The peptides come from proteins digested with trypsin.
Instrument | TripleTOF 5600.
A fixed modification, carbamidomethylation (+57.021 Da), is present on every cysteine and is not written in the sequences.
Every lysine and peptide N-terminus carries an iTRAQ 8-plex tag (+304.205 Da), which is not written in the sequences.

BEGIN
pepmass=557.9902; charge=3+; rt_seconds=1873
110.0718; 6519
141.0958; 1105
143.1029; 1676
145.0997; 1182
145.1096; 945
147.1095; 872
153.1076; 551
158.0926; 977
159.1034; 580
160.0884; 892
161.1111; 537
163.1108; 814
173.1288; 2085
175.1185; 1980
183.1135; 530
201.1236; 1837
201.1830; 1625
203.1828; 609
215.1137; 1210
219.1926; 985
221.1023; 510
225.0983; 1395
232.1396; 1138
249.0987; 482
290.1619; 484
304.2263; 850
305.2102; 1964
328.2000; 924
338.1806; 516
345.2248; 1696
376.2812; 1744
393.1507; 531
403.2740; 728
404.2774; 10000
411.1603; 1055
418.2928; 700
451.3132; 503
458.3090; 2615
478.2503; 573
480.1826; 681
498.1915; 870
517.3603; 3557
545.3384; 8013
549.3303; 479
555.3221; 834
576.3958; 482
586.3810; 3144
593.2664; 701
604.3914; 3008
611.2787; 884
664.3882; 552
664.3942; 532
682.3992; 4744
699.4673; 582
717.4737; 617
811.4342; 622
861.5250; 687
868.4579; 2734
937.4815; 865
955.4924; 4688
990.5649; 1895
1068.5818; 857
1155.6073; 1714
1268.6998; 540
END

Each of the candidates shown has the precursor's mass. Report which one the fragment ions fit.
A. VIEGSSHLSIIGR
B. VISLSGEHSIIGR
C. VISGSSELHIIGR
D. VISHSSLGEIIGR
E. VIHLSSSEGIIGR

Candidate B. b and y ions matched in the spectrum: 10 for A, 20 for B, 11 for C, 11 for D and 9 for E.

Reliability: very strong
Fragment ions:
ion	m/z
b(1)	404.2774
y(5)	545.3384
immonium H	110.0718
y(6)	682.3992
y(9)	955.4924
b(2)	517.3603
b(3)-18	586.3810
b(3)	604.3914
y(8)	868.4579
y(4)	458.3090
internal IS-28	173.1288
y(1)	175.1185
whole tag	305.2102
b(7)	990.5649
internal IS	201.1236
a(1)	376.2812
y(11)	1155.6073
y(3)	345.2248
internal HS	225.0983
y(2)-17	215.1137
y(2)	232.1396
internal SGEH	411.1603
y(1)-17	158.0926
y(3)-17	328.2000
y(9)-18	937.4815
y(10)	1068.5818
b(8)-18(2+)	555.3221
b(6)	861.5250
y(7)	811.4342
b(4)	717.4737
b(4)-18	699.4673
y(9)(2+)	478.2503
b(10)(2+)	664.3882
y(12)	1268.6998
internal IS-18	183.1135
internal HSI	338.1806
a(3)	576.3958